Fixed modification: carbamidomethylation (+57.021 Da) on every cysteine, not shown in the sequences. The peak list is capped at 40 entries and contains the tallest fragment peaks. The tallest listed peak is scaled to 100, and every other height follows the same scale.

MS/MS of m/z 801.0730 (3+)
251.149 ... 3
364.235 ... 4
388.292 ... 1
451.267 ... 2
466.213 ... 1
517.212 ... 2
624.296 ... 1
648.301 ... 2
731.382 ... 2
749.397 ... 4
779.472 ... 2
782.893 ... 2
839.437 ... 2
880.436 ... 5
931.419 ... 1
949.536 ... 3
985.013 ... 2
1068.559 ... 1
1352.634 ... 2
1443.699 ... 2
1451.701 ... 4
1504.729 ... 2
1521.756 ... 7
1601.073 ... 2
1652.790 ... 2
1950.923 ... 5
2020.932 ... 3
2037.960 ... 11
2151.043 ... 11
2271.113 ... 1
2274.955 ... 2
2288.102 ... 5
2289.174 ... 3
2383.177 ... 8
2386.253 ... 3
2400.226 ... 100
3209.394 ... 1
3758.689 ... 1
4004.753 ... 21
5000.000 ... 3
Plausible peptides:
1. LHISPSNMPNQNSSDYLDKIK (0.90)
Modifications: none
Precursor error: +9.5 ppm
Backbone bonds with an ion: 9 of 20
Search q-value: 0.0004
Neutral mass: 2400.197 Da
Stretches of unproven order: P5-N7, P9-N12, S13-D15, Y16-D18, K19-K21
Fragment ions:
251.149 ... 3 "b2"
364.235 ... 4 "b3"
388.292 ... 1 "y3"
451.267 ... 2 "b4"
466.213 ... 1 "?"
517.212 ... 2 "?"
624.296 ... 1 "?"
648.301 ... 2 "?"
731.382 ... 2 "b7-H2O"
749.397 ... 4 "b7"
779.472 ... 2 "y6"
782.893 ... 2 "?"
839.437 ... 2 "?"
880.436 ... 5 "b8"
931.419 ... 1 "?"
949.536 ... 3 "?"
985.013 ... 2 "?"
1068.559 ... 1 "y9"
1352.634 ... 2 "?"
1443.699 ... 2 "?"
1451.701 ... 4 "?"
1504.729 ... 2 "y13-NH3"
1521.756 ... 7 "y13"
1601.073 ... 2 "?"
1652.790 ... 2 "y14"
1950.923 ... 5 "y17"
2020.932 ... 3 "y18-NH3"
2037.960 ... 11 "y18"
2151.043 ... 11 "y19"
2271.113 ... 1 "?"
2274.955 ... 2 "?"
2288.102 ... 5 "y20"
2289.174 ... 3 "?"
2383.177 ... 8 "?"
2386.253 ... 3 "?"
2400.226 ... 100 "?"
3209.394 ... 1 "?"
3758.689 ... 1 "?"
4004.753 ... 21 "?"
5000.000 ... 3 "?"

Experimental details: Organism of origin: Adineta vaga. Enzymatic digestion was performed using trypsin. Measured on timsTOF Pro.